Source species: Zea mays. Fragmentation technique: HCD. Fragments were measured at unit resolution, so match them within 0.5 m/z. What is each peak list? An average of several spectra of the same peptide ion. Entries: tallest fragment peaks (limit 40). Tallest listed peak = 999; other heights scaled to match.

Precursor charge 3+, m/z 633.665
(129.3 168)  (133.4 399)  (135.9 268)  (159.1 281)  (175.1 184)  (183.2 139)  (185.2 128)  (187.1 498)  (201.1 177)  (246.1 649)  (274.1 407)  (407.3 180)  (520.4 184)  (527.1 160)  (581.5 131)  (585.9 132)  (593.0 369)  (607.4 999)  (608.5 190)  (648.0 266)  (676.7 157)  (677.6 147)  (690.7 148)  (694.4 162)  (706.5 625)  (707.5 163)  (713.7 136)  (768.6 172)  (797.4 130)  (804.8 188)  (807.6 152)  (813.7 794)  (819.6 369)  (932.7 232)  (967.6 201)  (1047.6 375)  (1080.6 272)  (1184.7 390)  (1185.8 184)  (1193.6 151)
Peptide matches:
1) SWAELQHDLLVSIMTR [99%]
Modified residues: none
Matched intensity: 70%
Bond coverage: 11 of 15
Order not shown by the fragments: S1-W2, A3-E4, L5-Q6, M14-T15
Ion assignments:
159.1 → immonium W
175.1 → y1
246.1 → a2
274.1 → b2
407.3 → y3
520.4 → y4
593.0 → y10^2+
607.4 → y5
608.5 → y5 13C
648.0 → y11-H2O^2+
690.7 → b12^2+
706.5 → y6
707.5 → y6 13C
713.7 → y12^2+
813.7 → y14^2+
819.6 → y7
932.7 → y8
967.6 → b8
1047.6 → y9
1080.6 → b9
1184.7 → y10
1185.8 → y10 13C
1193.6 → b10